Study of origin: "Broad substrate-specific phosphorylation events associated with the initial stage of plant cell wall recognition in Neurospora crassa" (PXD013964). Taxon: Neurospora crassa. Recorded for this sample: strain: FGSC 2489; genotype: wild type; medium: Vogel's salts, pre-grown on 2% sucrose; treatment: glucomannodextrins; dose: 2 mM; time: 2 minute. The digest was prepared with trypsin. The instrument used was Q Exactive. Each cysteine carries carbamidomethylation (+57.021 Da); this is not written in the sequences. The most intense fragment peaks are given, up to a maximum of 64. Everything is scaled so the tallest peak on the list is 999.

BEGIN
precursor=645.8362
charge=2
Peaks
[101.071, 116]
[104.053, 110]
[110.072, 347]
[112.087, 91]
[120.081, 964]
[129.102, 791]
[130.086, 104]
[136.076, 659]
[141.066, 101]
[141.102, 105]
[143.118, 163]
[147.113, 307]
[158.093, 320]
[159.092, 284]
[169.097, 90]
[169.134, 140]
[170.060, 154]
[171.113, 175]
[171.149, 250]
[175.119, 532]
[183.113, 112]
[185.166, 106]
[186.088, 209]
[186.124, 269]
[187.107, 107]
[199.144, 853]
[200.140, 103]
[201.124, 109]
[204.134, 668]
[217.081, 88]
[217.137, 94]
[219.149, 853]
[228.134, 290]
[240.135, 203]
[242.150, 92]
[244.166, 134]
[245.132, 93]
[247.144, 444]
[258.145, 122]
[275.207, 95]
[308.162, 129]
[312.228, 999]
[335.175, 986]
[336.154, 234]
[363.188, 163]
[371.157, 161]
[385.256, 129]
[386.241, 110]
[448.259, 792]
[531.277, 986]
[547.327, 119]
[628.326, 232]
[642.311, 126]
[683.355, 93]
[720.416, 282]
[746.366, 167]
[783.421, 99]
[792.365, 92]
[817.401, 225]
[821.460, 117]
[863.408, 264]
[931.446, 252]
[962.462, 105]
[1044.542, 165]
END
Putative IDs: no reliable match
Precursor neutral mass: 1289.658 Da